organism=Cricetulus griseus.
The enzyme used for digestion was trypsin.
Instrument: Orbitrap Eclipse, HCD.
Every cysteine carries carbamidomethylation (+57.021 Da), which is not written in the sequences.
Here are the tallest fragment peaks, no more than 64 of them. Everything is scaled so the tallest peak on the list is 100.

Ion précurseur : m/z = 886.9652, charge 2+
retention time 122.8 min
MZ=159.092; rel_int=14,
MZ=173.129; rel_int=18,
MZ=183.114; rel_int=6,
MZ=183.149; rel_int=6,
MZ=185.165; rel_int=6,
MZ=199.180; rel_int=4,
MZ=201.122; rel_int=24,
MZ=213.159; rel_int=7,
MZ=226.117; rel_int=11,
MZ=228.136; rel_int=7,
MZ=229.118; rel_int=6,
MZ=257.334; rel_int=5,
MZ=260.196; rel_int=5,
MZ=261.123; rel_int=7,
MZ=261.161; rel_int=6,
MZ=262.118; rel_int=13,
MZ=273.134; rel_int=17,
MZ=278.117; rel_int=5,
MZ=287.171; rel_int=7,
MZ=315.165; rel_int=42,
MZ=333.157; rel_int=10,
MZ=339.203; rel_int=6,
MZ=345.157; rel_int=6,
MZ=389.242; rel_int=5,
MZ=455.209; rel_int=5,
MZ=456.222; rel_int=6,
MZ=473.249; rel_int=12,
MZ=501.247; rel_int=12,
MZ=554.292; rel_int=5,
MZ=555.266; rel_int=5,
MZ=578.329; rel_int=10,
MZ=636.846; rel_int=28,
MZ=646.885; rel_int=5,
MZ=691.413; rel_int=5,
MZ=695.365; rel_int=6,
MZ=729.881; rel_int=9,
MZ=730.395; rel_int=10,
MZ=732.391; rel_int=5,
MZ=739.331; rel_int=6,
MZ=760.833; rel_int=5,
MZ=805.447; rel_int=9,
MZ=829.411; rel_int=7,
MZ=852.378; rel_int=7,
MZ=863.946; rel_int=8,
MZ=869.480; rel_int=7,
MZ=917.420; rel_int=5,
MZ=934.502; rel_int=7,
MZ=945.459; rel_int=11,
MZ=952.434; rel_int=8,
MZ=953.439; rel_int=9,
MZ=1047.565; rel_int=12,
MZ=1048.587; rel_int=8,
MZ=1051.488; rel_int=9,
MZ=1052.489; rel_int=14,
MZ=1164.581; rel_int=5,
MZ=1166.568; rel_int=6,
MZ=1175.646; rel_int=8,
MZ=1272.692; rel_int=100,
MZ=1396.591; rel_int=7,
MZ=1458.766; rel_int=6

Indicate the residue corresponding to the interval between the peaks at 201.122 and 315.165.
It works out to 114.043, which fits asparagine (N) (residue mass 114.043).

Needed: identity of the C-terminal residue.
Lysine (K)

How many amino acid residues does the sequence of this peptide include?
Peptide length = 15 residues.

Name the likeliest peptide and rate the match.
* SLNWPQLENIGNFIK, probability 99%

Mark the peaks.
159.092 [immonium W], 173.129 [a2], 183.114 [b2-H2O], 201.122 [b2], 226.117 [int PQ], 228.136 [int LN], 260.196 [y2], 261.161 [int FI], 262.118 [int NF], 287.171 [a3], 315.165 [b3], 339.203 [int PQL], 473.249 [a4], 501.247 [b4], 578.329 [y5], 636.846 [y11²⁺], 691.413 [y6], 695.365 [int PQLENI], 729.881 [y12²⁺], 805.447 [y7], 934.502 [y8], 1047.565 [y9], 1175.646 [y10], 1272.692 [y11], 1458.766 [y12]

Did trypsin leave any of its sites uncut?
It has none.

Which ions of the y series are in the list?
y2, y5, y6, y7, y8, y9, y10, y11 and y12.

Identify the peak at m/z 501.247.
m/z 501.247 represents b4, namely the first 4 residues (SLNW), charge 1+.